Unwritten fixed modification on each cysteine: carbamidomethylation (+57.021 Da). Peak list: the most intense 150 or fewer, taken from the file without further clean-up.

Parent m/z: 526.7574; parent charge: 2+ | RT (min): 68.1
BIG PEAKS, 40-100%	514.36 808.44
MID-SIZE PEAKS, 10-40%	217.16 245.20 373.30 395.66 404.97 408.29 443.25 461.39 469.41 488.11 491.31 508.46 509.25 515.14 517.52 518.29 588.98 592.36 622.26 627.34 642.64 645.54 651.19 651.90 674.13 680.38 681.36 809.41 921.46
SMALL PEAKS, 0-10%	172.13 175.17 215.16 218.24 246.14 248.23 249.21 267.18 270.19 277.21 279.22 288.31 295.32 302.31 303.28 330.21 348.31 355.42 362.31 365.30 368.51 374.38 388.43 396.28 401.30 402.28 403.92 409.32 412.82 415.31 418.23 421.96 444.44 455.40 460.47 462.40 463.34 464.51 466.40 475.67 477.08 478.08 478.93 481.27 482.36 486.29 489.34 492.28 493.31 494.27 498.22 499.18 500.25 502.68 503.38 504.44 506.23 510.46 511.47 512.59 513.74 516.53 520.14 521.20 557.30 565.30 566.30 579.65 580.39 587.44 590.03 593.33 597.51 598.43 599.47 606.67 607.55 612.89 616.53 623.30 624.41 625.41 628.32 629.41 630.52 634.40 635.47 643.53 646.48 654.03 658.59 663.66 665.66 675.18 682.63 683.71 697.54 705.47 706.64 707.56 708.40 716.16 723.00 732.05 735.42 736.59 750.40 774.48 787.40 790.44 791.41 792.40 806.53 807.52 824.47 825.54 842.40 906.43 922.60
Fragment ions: 303.28 y3, 418.23 y4, 565.30 y5, 680.38 y6, 808.44 y7, 404.97 y7++, 921.46 y8, 461.39 y8++, 245.20 b2, 373.30 b3, 488.11 b4, 750.40 b6, 906.43 b8, 791.41 y7-NH3, 217.16 a2, 517.52 p-H2O++, 374.38 b3 M+1, 566.30 y5 M+1, 681.36 y6 M+1, 792.40 y7-NH3 M+1, 809.41 y7 M+1, 922.60 y8 M+1
Best hit: MLQDFDGVK - 0.99
Modifications: none
Molecular formula: C46H73N11O15S
Calculated monoisotopic mass: 1051.5008 Da
Precursor mass error: -0.6 ppm
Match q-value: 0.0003
Organism: Magallana gigas
Measured neutral mass: 1051.500 Da
Order taken from the database: G7-V8

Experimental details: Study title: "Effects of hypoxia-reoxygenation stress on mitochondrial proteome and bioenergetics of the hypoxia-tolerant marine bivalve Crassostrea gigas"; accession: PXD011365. The sample was prepared from Magallana gigas. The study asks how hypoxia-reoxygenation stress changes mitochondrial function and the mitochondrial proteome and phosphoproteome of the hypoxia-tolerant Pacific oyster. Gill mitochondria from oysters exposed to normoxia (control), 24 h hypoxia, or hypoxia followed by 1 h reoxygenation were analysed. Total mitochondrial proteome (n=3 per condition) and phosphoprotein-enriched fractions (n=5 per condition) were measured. Experimental condition: material: gill mitochondria; extract: phosphoprotein-enriched mitochondrial proteins. enzyme=trypsin. Fragmentation = CID. Fragment m/z values are accurate only to about 0.5.